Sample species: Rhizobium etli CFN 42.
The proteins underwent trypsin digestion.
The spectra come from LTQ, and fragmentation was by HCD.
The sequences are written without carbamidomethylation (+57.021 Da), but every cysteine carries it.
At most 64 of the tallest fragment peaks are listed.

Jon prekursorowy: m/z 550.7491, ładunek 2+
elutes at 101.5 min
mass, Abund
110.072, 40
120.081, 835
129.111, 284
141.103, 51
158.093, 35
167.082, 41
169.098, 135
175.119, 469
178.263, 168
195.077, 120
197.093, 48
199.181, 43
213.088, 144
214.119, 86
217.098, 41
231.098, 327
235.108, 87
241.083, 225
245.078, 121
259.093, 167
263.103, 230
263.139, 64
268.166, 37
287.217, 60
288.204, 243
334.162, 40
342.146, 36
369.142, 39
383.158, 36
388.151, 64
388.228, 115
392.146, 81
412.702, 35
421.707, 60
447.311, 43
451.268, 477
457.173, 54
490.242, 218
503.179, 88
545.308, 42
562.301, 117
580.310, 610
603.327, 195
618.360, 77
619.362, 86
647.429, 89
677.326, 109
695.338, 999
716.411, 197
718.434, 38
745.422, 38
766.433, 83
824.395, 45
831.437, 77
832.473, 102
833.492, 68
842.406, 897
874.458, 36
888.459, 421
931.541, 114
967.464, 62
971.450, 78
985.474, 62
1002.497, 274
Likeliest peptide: EEFDEYLR
Confidence: 99%
Modified residues: none
Molecular formula: C49H69N11O18
Calculated monoisotopic mass: 1099.4822 Da
Share of listed intensity explained: 62%
Cleavages seen: 7 of 7
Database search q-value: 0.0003
Precursor neutral mass: 1099.484 Da
Order taken from the database: none
Assigned peaks:
120.081 → imm(F)
158.093 → y1-NH3
175.119 → y1
231.098 → a2
235.108 → internal FD-CO
241.083 → b2-H2O
245.078 → internal DE
259.093 → b2
263.103 → internal FD
288.204 → y2
388.151 → b3-H2O
392.146 → internal EFD
412.702 → y6-H2O^2+
421.707 → y6^2+
451.268 → y3
503.179 → b4-H2O
562.301 → y4-H2O
580.310 → y4
677.326 → y5-H2O
695.338 → y5
824.395 → y6-H2O
842.406 → y6
971.450 → y7